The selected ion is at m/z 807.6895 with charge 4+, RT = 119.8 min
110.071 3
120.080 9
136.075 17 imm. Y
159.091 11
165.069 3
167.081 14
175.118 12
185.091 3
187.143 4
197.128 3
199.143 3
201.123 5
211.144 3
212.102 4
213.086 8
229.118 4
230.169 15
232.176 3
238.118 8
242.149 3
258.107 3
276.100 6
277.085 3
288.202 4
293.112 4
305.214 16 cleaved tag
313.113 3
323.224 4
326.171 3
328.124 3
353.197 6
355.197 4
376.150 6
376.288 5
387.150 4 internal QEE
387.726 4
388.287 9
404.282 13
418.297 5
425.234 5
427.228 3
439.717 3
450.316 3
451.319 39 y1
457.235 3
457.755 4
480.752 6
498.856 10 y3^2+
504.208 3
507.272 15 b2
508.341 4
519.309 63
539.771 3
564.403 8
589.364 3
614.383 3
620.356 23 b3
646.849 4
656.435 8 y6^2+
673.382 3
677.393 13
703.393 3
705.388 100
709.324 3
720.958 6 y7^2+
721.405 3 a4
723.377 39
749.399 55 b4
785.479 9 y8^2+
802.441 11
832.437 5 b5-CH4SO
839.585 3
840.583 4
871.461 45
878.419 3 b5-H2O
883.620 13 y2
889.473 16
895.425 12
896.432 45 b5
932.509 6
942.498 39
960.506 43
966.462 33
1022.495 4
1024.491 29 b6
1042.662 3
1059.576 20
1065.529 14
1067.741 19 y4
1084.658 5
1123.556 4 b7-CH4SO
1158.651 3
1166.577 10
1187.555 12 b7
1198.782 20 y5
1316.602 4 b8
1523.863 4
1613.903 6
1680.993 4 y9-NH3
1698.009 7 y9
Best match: (+304.21)-SDLEM(+15.99)QYETLQEELMALK(+304.21)K(+304.21)
Est. probability: 99%
Chemical formula: C123[13C]21H238N26[15N]6O45S2
Monoisotopic mass: 3226.7287 Da
Error: +0.1 ppm
Matched intensity: 33%
Protein match: Keratin, type I cytoskeletal 9 (KRT9, P35527)
Taxon: Homo sapiens
Precursor neutral mass: 3226.729 Da
Order taken from the database: S1-D2, T9-L10

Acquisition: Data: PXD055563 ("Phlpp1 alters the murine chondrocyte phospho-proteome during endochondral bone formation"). Source organism: Mus musculus. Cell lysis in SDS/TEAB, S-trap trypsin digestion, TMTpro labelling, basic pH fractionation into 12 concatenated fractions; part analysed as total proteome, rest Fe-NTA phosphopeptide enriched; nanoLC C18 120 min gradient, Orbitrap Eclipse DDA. Conditions of this sample: material: chondrocytes; extract: total protein (unenriched); fraction: 05. Enzyme used for proteolysis: trypsin.